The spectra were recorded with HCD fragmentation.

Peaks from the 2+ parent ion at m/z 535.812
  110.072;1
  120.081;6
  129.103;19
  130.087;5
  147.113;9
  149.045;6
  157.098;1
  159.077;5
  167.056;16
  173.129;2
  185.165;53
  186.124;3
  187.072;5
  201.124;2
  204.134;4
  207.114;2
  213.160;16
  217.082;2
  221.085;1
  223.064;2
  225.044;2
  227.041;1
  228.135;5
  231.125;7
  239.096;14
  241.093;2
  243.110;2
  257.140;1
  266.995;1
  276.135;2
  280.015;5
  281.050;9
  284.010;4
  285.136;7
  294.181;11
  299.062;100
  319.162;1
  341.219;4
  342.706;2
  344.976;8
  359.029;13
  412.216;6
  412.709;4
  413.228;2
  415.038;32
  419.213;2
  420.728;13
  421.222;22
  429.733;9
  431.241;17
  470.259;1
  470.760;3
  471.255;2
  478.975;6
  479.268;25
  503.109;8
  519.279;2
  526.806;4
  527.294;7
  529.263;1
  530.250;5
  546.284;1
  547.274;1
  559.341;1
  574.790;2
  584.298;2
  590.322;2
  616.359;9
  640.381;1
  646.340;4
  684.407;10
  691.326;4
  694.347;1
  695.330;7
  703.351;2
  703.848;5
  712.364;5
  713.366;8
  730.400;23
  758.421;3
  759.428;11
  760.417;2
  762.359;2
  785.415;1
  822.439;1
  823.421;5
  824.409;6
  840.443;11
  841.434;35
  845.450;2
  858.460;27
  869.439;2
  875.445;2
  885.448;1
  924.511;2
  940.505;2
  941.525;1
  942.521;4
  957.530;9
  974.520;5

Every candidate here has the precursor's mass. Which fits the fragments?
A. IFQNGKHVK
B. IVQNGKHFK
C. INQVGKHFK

Chosen: B (IVQNGKHFK).

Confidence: confident, 99%
Interpreted peaks: Imm-H = 110.07, Imm-F = 120.08, y1-H2O = 129.10, y1-NH3 = 130.09, y1 = 147.11, a2 = 185.17, GK internal = 186.12, b2 = 213.16, VQ internal = 228.14, QN internal = 243.11, HF-CO internal = 257.14, HF internal = 285.14, y2 = 294.18, b3 = 341.22, y3-H2O = 413.23, y7-NH3(2+) = 421.22, y7(2+) = 429.73, y3 = 431.24, y8(2+) = 479.27, p-H2O(2+) = 526.81, p-NH3(2+) = 527.29, y4 = 559.34, y5 = 616.36, b6 = 640.38, y6 = 730.40, b7-H2O = 759.43, b7-NH3 = 760.42, y7-NH3 = 841.43, y7 = 858.46, b8 = 924.51, y8-NH3 = 940.51, y8 = 957.53